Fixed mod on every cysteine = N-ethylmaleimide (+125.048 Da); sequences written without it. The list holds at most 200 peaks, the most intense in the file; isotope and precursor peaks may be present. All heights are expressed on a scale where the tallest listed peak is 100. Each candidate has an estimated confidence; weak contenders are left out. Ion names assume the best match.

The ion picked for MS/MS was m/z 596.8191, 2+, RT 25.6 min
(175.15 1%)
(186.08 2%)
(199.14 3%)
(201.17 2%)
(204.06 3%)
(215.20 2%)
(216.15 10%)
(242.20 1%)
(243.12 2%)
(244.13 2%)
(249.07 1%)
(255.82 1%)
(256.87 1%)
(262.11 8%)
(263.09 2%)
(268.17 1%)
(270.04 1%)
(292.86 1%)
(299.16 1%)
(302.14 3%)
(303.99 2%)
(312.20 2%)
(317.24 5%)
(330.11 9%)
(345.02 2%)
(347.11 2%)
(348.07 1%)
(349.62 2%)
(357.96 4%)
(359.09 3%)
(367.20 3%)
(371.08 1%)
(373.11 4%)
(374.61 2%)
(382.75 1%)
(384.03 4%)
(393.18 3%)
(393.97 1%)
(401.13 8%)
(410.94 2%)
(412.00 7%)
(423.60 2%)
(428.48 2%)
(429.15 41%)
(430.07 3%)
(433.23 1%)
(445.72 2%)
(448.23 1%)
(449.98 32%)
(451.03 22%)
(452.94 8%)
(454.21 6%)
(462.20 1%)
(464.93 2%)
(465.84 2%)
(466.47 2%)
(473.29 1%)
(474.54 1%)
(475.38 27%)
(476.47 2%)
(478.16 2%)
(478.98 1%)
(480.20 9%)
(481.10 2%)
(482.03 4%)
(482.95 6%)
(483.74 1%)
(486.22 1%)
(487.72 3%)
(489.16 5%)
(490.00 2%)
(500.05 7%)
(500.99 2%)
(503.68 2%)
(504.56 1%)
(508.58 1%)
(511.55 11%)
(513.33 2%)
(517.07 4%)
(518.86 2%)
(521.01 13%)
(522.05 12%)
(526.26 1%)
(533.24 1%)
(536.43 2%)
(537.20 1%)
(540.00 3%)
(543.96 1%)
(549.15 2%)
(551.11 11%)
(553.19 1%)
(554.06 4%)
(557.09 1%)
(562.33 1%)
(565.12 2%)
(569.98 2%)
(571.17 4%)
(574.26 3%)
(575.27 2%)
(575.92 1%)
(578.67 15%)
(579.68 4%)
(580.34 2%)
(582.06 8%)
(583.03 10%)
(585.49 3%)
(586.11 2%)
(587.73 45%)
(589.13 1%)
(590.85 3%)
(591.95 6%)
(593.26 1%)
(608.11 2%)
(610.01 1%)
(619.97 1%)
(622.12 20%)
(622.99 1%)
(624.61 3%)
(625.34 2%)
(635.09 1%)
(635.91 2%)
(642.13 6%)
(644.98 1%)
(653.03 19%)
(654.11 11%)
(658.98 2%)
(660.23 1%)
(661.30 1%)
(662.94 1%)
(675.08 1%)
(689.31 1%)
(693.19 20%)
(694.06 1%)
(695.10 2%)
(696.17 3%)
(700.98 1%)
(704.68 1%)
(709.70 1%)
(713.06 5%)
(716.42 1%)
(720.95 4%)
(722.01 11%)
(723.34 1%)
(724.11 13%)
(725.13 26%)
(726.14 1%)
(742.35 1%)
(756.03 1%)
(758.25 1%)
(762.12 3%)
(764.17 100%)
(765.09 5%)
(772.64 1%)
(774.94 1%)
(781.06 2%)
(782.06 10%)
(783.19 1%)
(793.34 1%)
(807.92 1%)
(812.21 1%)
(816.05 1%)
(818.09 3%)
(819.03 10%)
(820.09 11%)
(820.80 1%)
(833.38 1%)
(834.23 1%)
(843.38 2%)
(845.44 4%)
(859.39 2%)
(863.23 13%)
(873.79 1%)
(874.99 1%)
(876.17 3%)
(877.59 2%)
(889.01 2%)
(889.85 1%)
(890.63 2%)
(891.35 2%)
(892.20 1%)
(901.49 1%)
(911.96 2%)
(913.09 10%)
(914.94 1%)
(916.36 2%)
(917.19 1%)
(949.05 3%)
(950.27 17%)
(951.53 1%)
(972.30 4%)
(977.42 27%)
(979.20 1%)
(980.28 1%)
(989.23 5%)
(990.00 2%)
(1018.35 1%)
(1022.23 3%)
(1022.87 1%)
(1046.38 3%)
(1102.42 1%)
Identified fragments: y2 (204.06), b2 (216.15), y3 (317.24), b3 (330.11), a4 (401.13), b4-H2O (410.94), b4-NH3 (412.00), b4 (429.15), b4 isotope (430.07), y4 (480.20), y4 isotope (481.10), b5-H2O (482.03), b5-NH3 (482.95), b5 (500.05), b5 isotope (500.99), y5 (551.11), b6-NH3 (554.06), b6 (571.17), precursor-H2O^2 (587.73), y6 (622.12), y6 isotope (622.99), b7 (642.13), y7 (693.19), y7 isotope (694.06), b8-NH3 (696.17), b8 (713.06), y8 (764.17), y8 isotope (765.09), y9 (863.23), b9 (876.17), b10-NH3 (972.30), y10 (977.42), b10 (989.23), b11 (1046.38)
ID: TNNVAAAAYLGK - confident
Modifications: none
Formula: C52H85N15O17
Precursor error: -1.0 ppm
Bond coverage: 10 of 11
Neutral mass: 1191.624 Da
Order taken from the database: T1-N2

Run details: Cleaved with trypsin. For these measurements the instrument was Orbitrap Fusion Lumos and fragmentation was done by CID. Fragment m/z values are accurate only to about 0.5.